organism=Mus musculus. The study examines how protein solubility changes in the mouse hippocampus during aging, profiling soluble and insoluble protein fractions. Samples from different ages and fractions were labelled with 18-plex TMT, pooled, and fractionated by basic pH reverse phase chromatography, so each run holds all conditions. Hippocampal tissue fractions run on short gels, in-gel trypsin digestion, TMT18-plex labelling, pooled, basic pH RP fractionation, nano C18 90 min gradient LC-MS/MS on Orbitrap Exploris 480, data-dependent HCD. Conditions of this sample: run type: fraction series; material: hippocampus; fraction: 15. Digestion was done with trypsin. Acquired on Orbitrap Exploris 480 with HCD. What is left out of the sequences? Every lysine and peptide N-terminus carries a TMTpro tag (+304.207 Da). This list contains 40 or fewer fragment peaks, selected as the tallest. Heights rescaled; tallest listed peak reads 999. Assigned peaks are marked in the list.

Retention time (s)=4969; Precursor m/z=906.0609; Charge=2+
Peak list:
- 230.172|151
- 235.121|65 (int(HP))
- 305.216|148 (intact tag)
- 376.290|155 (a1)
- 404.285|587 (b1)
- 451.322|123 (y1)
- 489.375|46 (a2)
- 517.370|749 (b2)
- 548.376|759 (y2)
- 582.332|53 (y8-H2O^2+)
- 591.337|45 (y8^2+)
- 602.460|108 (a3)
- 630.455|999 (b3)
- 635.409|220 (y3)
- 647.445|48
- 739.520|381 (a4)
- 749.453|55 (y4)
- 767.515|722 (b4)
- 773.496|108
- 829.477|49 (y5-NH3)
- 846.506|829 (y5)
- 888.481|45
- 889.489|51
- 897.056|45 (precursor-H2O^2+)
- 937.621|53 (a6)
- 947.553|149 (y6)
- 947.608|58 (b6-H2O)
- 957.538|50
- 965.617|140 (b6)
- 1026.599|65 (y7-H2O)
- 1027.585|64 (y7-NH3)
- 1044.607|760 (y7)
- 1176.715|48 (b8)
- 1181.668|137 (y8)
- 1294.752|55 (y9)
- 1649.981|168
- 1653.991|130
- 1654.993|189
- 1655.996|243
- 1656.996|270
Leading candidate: VILHPTPNSPK - 0.99
Chemical formula: C71[13C]14H141N17[15N]4O21; Theoretical neutral mass: 1810.0962 Da; Mass error: +6.1 ppm; Matched intensity: 84%; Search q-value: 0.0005; Source protein: Calcium-dependent secretion activator 1 (Cadps, Q80TJ1); Protein's organism: Mus musculus; Measured neutral mass: 1810.107 Da; Order not fixed by the main ion series: none